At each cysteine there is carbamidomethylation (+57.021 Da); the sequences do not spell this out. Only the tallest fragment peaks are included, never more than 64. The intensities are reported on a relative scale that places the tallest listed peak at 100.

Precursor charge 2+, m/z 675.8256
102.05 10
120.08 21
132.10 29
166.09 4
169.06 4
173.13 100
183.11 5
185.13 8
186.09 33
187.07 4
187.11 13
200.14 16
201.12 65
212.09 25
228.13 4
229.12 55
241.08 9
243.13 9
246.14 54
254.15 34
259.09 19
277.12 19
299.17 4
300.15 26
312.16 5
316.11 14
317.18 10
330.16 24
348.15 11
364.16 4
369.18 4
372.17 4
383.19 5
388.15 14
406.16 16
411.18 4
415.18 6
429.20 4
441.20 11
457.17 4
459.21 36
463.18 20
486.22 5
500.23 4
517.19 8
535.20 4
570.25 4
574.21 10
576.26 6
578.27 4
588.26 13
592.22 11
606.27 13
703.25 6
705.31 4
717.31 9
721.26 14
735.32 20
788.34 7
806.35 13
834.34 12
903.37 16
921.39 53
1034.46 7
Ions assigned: Imm-E = 102.05, Imm-F = 120.08, y_1 = 132.10, a_2 = 173.13, b_2-H2O = 183.11, internal IA = 185.13, internal AN = 186.09, internal AD = 187.07, b_2 = 201.12, y_2-H2O = 228.13, y_2-NH3 = 229.12, internal EE-H2O = 241.08, internal LE = 243.13, y_2 = 246.14, internal EE = 259.09, internal EF = 277.12, y_3-H2O = 299.17, y_3-NH3 = 300.15, b_3-H2O = 312.16, internal Q[Deamidated]AD = 316.11, y_3 = 317.18, b_3 = 330.16, internal FQ[Deamidated]A = 348.15, internal LEE = 372.17, internal EEF-H2O = 388.15, internal EEF = 406.16, internal Q[Deamidated]ADI = 429.20, b_4-H2O = 441.20, b_4 = 459.21, internal FQ[Deamidated]AD = 463.18, internal EEFQ[Deamidated] = 535.20, b_5-H2O = 588.26, b_5 = 606.27, b_6-H2O = 717.31, b_6 = 735.32, b_7-H2O = 788.34, b_7 = 806.35, b_8-H2O = 903.37, b_8 = 921.39, b_9 = 1034.46
Leading candidate: SLEEFQ[Deamidated]ADIANI (0.99)
PTMs: deamidation on Q6; Matched intensity: 79%; Taxon: Sordaria macrospora; Stretches of unproven order: S1-L2

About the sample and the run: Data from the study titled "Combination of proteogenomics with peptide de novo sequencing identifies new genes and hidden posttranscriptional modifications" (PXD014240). Source species: Sordaria macrospora. Sample conditions: strain: R19027 (wild type); genotype: wild type; genome: PRJNA391581; material: mycelium; time: 7 days; medium: BMM liquid medium; method: trypsin digestion, pH 8. Protease: trypsin.